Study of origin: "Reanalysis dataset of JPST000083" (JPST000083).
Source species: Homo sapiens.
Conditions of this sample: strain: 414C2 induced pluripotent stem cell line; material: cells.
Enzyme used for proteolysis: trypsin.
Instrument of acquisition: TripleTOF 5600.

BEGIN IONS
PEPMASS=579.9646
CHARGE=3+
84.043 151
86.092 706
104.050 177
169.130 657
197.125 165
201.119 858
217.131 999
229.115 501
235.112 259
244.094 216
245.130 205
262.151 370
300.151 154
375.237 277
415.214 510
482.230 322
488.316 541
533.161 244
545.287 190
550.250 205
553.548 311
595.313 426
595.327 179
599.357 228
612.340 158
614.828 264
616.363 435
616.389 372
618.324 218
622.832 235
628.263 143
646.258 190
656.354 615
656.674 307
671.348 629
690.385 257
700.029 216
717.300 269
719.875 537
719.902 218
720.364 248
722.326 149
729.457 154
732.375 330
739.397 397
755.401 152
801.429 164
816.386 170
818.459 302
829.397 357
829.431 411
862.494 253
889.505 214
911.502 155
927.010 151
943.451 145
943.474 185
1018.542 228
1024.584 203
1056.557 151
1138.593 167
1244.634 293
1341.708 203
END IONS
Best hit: DIAPPPEEC(cam)LQLLSR - 99%
Modified residues: carbamidomethylation on C9; Elemental formula: C75H124N20O25S; Explained intensity: 30%; Bonds covered: 11 of 14; Organism: Homo sapiens
Annotation:
- 229.12: b2
- 245.13: y2-17
- 262.15: y2
- 300.15: b3
- 375.24: y3
- 488.32: y4
- 550.25: internal-PPPEE
- 599.36: y5-17
- 616.39: y5
- 622.83: y10^2
- 671.35: y11^2
- 719.88: y12^2
- 720.36: b7
- 729.46: y6
- 755.40: y13^2
- 889.51: y7
- 1018.54: y8
- 1244.63: y10
- 1341.71: y11